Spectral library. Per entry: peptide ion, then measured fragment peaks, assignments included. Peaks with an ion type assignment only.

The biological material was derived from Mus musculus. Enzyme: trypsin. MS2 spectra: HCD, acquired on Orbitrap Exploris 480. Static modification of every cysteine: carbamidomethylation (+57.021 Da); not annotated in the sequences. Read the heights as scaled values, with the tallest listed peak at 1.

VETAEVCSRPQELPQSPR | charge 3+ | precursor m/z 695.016
145.097,0.047 "internal TA-CO"
173.093,0.063 "internal TA"
201.087,0.017 "internal AE"
201.124,0.329 "a2"
213.088,0.015 "internal ET-H2O"
229.119,0.338 "b2"
231.097,0.020 "internal ET"
255.146,0.013 "y2-NH3"
284.124,0.029 "internal ETA-H2O"
292.661,0.021 "y5^2"
302.135,0.050 "internal ETA"
312.155,0.046 "b3-H2O"
330.166,0.068 "b3"
383.193,0.040 "b4-H2O"
401.201,0.022 "b4"
431.177,0.019 "internal ETAE"
512.240,0.021 "b5-H2O"
526.281,0.016 "y9^2"
530.246,0.024 "b5"
584.315,0.082 "y5"
604.331,0.021 "y10^2"
647.850,0.093 "y11^2"
689.016,0.053 "prec-H2O^3"
727.864,0.345 "y12^2"
777.397,0.447 "y13^2"
832.909,0.040 "y14-H2O^2"
841.918,0.458 "y14^2"
877.438,0.398 "y15^2"
918.950,0.028 "y16-H2O^2"
919.455,0.036 "y16-NH3^2"
927.961,1.000 "y16^2"
983.480,0.076 "y17-H2O^2"
992.483,0.195 "y17^2"
1051.555,0.050 "y9"
Confidence: 99%

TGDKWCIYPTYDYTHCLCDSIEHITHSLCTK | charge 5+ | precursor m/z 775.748
110.071,0.063 "imm. H"
129.102,0.070 "y1-H2O"
136.076,0.994 "imm. Y"
159.092,0.044 "imm. W"
171.113,0.052 "internal PT-CO"
199.109,0.073 "internal PT"
374.657,0.168 "b6^2"
408.193,0.053 "y3"
431.200,0.074 "b7^2"
477.202,0.045 "internal PTYD"
512.733,0.047 "b8^2"
548.782,0.082 "y9^2"
608.307,0.045 "y5"
713.365,0.068 "y12^2"
745.362,0.060 "y6"
748.309,0.321 "b6"
830.701,0.072 "y20^3"
846.413,0.148 "y7"
861.394,0.613 "b7"
885.058,0.173 "y21^3"
898.927,0.047 "y15-NH3^2"
918.741,0.167 "y22^3"
951.092,1.000 "y23^3"
959.498,0.058 "y8"
987.445,0.084 "y16^2"
1024.453,0.212 "b8"
1055.997,0.068 "y17^2"
1096.554,0.045 "y9"
1106.510,0.073 "y18^2"
1188.029,0.048 "y19^2"
1327.088,0.045 "y21^2"
Confidence: 99%

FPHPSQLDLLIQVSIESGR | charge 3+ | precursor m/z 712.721
110.072,0.111 "imm. H"
120.081,0.273 "imm. F"
201.124,0.073 "internal SI"
228.134,0.058 "internal QV"
242.150,0.196 "internal QL"
319.172,0.138 "y3"
429.229,0.099 "y8-H2O^2"
448.216,0.242 "y4"
461.726,0.162 "b8^2"
518.268,0.239 "b9^2"
561.299,0.239 "y5"
574.809,0.141 "b10^2"
648.331,1.000 "y6"
695.380,0.071 "b12^2"
747.402,0.711 "y7"
857.450,0.062 "y8-H2O"
858.430,0.207 "y8-NH3"
875.461,0.769 "y8"
922.443,0.337 "b8"
1035.526,0.513 "b9"
1101.621,0.061 "y10"
1148.611,0.701 "b10"
1261.694,0.200 "b11"
1389.754,0.066 "b12"
Confidence: 99%

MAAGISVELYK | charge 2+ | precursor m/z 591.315
129.102,0.385 "y1-H2O"
130.086,0.276 "y1-NH3"
136.076,0.363 "imm. Y"
147.114,0.365 "y1"
175.090,1.000 "a2"
203.085,0.704 "b2"
274.123,0.244 "b3"
310.175,0.151 "y2"
316.150,0.082 "internal SVE"
331.145,0.131 "b4"
423.259,0.134 "y3"
429.236,0.082 "internal ISVE"
552.299,0.139 "y4"
651.368,0.116 "y5"
720.382,0.078 "y6-H2O"
738.402,0.712 "y6"
851.497,0.163 "y7"
908.508,0.634 "y8"
979.543,0.802 "y9"
1050.577,0.407 "y10"
Confidence: 99%